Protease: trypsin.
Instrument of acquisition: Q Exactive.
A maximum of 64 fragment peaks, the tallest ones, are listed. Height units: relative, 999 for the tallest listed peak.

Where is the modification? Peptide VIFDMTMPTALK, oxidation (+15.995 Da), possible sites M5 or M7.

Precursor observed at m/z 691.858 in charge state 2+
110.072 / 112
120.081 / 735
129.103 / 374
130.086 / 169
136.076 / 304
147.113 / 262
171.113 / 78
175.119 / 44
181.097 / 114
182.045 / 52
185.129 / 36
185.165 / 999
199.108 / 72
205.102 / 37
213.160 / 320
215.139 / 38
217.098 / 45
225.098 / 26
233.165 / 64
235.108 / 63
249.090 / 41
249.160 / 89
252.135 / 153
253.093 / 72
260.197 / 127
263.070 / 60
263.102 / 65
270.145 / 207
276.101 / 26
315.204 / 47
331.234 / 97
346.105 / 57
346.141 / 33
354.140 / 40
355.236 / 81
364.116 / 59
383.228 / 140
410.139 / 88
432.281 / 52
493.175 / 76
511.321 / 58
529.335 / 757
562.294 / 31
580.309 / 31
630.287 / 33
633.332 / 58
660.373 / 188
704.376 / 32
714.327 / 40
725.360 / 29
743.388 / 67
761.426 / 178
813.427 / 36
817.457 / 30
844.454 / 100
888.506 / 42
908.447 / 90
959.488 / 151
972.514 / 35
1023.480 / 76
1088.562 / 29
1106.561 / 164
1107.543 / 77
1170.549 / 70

The location is M5: VIFDM(ox)TMPTALK. Compatible with y6 at 660.373 and y7 at 761.426: M5. Not compatible: M7.

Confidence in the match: confident, 99%
Annotation: 120.081 -> imm. F, 129.103 -> y1-H2O, 130.086 -> y1-NH3, 147.113 -> y1, 171.113 -> PT-CO internal, 181.097 -> PT-H2O internal, 185.129 -> AL internal, 185.165 -> a2, 199.108 -> PT internal, 213.160 -> b2, 235.108 -> FD-CO internal, 249.090 -> M(ox)T internal, 252.135 -> PTA-H2O internal, 260.197 -> y2, 263.070 -> DM(ox) internal, 263.102 -> FD internal, 270.145 -> PTA internal, 331.234 -> y3, 346.105 -> DM(ox)T-H2O internal, 364.116 -> DM(ox)T internal, 383.228 -> PTAL internal, 410.139 -> FDM(ox) internal, 432.281 -> y4, 511.321 -> y5-H2O, 529.335 -> y5, 660.373 -> y6, 761.426 -> y7, 844.454 -> y8-CH4SO, 908.447 -> y8, 959.488 -> y9-CH4SO, 1023.480 -> y9, 1106.561 -> y10-CH4SO, 1170.549 -> y10